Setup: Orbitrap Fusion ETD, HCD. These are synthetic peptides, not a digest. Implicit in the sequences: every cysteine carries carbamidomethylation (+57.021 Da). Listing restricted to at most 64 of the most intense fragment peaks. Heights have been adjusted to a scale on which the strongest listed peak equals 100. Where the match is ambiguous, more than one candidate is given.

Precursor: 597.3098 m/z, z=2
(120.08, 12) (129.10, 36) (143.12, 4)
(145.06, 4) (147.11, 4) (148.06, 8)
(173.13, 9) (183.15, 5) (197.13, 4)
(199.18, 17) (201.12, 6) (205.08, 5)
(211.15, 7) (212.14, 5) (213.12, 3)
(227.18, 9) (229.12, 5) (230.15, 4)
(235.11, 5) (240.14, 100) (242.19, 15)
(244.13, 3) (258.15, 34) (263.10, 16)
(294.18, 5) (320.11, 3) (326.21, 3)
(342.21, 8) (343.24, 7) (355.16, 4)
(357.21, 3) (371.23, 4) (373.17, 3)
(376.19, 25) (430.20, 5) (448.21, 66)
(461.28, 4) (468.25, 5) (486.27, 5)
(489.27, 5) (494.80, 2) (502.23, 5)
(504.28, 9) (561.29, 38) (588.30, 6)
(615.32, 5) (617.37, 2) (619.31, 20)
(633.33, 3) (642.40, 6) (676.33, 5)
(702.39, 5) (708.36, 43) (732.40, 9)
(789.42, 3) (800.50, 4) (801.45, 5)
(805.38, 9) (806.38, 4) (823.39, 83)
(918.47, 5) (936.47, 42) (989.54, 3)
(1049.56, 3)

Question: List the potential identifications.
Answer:
  GSLLDFLKDGE (99%)

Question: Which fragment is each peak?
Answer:
m/z 120.08: imm. F
m/z 145.06: b2
m/z 148.06: y1
m/z 173.13: int(SL-CO)
m/z 199.18: int(LL-CO)
m/z 201.12: int(SL)
m/z 205.08: y2
m/z 227.18: int(LL)
m/z 229.12: int(LD)
m/z 230.15: a3
m/z 235.11: int(DF-CO)
m/z 240.14: b3-H2O
m/z 242.19: int(LK)
m/z 244.13: int(KD)
m/z 258.15: b3
m/z 263.10: int(DF)
m/z 320.11: y3
m/z 342.21: int(LLD)
m/z 343.24: a4
m/z 357.21: int(LKD)
m/z 371.23: b4
m/z 376.19: int(LDF)
m/z 430.20: y4-H2O
m/z 448.21: y4
m/z 468.25: b5-H2O
m/z 489.27: int(LLDF)
m/z 504.28: int(DFLK)
m/z 561.29: y5
m/z 588.30: precursor-H2O^2
m/z 615.32: b6-H2O
m/z 633.33: b6
m/z 708.36: y6
m/z 805.38: y7-H2O
m/z 806.38: y7-H2O iso1
m/z 823.39: y7
m/z 918.47: y8-H2O
m/z 936.47: y8
m/z 989.54: b9
m/z 1049.56: y9